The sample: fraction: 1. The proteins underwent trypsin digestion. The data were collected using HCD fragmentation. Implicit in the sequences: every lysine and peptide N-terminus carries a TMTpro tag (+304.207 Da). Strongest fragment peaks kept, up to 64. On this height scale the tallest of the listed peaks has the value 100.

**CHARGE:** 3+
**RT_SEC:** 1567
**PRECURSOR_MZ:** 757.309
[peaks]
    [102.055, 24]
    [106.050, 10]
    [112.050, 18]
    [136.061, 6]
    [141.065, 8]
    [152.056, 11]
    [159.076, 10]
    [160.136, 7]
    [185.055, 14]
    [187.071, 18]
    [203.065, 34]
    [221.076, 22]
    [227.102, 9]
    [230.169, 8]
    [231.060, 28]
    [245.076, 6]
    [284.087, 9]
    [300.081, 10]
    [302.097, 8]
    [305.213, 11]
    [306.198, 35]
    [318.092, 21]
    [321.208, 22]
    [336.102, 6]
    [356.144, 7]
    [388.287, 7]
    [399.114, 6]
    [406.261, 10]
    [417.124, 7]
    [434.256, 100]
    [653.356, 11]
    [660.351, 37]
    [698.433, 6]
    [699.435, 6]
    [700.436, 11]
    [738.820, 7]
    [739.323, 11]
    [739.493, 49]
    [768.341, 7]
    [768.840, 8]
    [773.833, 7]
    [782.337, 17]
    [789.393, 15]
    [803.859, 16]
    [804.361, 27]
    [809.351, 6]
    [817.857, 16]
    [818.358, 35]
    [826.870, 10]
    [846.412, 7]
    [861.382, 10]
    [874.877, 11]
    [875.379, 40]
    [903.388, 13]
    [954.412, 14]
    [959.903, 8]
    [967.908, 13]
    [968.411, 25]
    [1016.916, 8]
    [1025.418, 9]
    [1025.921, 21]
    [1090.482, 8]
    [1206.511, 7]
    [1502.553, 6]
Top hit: EPEEGEDDRDSANGEDDS
How sure: near certain
Modified residues: only the fixed ones; Formula: C81[13C]7H133N23[15N]2O45; Monoisotopic mass: 2268.9063 Da; Backbone bonds with an ion: 13 of 17; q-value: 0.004; Residues the ladder does not order: P2-E3, E6-D7, D8-D10
Peak identities:
- 102.055: imm. E
- 106.050: y(1)
- 203.065: y(2)-H2O
- 221.076: y(2)
- 284.087: int(GED-H2O)
- 302.097: int(GED)
- 305.213: whole tag
- 318.092: y(3)-H2O
- 336.102: y(3)
- 356.144: int(PEE)
- 406.261: a(1)
- 417.124: int(GEDD)
- 434.256: b(1)
- 660.351: b(3)
- 738.820: b(10)++
- 739.323: b(10)++ 13C
- 782.337: b(11)++
- 789.393: b(4)
- 817.857: b(12)++
- 846.412: b(5)
- 874.877: b(13)++
- 903.388: b(14)++
- 967.908: b(15)++
- 968.411: b(15)++ 13C
- 1016.916: b(16)-NH3++
- 1025.418: b(16)++
- 1025.921: b(16)++ 13C
- 1090.482: b(7)